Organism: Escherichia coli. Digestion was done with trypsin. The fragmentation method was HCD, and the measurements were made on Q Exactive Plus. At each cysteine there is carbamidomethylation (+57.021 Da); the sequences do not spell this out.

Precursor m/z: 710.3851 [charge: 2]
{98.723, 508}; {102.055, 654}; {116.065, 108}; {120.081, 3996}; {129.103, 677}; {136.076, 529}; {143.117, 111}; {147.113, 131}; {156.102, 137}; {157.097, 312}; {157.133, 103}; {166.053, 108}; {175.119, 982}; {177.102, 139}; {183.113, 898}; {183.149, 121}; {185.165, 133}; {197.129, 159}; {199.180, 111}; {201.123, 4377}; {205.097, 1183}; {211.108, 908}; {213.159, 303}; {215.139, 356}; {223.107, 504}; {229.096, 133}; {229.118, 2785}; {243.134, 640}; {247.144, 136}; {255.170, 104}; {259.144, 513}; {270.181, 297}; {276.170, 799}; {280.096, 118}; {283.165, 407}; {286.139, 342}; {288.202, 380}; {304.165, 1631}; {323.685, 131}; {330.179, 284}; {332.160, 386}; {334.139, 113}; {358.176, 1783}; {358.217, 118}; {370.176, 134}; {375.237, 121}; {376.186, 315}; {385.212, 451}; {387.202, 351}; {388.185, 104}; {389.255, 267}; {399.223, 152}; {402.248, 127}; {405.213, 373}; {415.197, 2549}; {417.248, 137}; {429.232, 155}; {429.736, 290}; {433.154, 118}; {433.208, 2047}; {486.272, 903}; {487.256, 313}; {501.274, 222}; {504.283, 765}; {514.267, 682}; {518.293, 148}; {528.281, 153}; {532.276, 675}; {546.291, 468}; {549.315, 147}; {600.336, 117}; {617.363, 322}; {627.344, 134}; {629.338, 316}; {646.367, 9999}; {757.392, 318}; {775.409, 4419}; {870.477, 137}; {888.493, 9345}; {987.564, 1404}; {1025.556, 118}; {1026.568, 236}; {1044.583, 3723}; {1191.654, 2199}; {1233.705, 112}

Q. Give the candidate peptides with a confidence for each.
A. EVFGVLEPFNIR (confidence 0.99)

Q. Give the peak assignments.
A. 175.119 (y1) | 288.202 (y2) | 402.248 (y3) | 549.315 (y4) | 646.367 (y5) | 775.409 (y6) | 888.493 (y7) | 987.564 (y8) | 1044.583 (y9) | 1191.654 (y10) | 229.118 (b2) | 376.186 (b3) | 433.208 (b4) | 532.276 (b5) | 629.338 (y5-NH3) | 757.392 (y6-H2O) | 870.477 (y7-H2O) | 1026.568 (y9-H2O) | 211.108 (b2-H2O) | 358.176 (b3-H2O) | 415.197 (b4-H2O) | 514.267 (b5-H2O) | 627.344 (b6-H2O) | 102.055 (a1) | 201.123 (a2) | 405.213 (a4) | 504.283 (a5) | 129.103 (internal GV-CO) | 157.097 (internal GV) | 177.102 (internal FG-CO) | 185.165 (internal VL-CO) | 205.097 (internal FG) | 213.159 (internal VL) | 215.139 (internal LE-CO) | 243.134 (internal LE) | 247.144 (internal VF) | 270.181 (internal GVL) | 304.165 (internal VFG) | 399.223 (internal GVLE) | 417.248 (internal FGVL) | 487.256 (internal LEPF) | 120.081 (imm F)

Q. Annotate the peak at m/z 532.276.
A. The peak at m/z 532.276 is the ion b5, which here means the first 5 residues (EVFGV), charge 1+.

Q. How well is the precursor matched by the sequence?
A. The calculated m/z equals 710.3852; accordingly, the error equals -0.1 ppm.

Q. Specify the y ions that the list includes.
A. y1, y2, y3, y4, y5, y6, y7, y8, y9 and y10.

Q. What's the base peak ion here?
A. m/z 646.367: y5, the last 5 residues (PFNIR), charge 1+.